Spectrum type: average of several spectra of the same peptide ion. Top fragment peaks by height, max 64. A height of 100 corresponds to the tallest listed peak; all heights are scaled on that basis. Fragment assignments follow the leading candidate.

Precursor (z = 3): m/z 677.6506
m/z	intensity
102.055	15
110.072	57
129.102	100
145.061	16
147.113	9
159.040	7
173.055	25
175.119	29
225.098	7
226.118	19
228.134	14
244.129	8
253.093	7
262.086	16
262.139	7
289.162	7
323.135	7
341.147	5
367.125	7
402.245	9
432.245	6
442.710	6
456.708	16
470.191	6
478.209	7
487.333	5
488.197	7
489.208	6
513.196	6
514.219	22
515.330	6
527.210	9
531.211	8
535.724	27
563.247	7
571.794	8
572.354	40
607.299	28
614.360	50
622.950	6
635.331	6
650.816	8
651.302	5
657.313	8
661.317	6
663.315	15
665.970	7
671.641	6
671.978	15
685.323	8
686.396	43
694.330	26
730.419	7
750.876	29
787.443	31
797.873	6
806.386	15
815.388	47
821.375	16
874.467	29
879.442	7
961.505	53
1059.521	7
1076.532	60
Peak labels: y1 +R = 175.119; y2 +N = 289.162; y3 +I = 402.245; y4 +L = 515.330; y5 +G = 572.354; y6 +N = 686.396; y7 +T = 787.443; y8 +S = 874.467; y9 +S = 961.505; y10 +D = 1076.532; y11^2+ +H = 607.299; y12^2+ +S = 650.816; y13^2+ +S = 694.330; y14^2+ +I = 750.876; y15^2+ +E = 815.388; y16^2+ +K = 879.442; b1 +(+43.01)-D = 159.040; b8^2+ = 478.209; b9^2+ +D = 535.724; y13-H2O^2+ = 685.323; y15-H2O^2+ = 806.386; b4-H2O = 513.196; b9-NH3^2+ = 527.210; precursor-H2O^3+ = 671.641; precursor-NH3^3+ = 671.978; internal SH = 225.098; internal IN = 228.134; internal DK = 244.129; internal HD = 253.093; immonium E = 102.055; immonium H = 110.072
Best hit: (+43.01)-DDKEISSHDSSTNGLINR
Chance of being right: 0.95
Mods: carbamylation on the N-terminus; Elemental formula: C80H131N27O35; Share of listed intensity explained: 60%

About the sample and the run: The sample was sourced from Escherichia coli. Tandem mass spectra were obtained by HCD.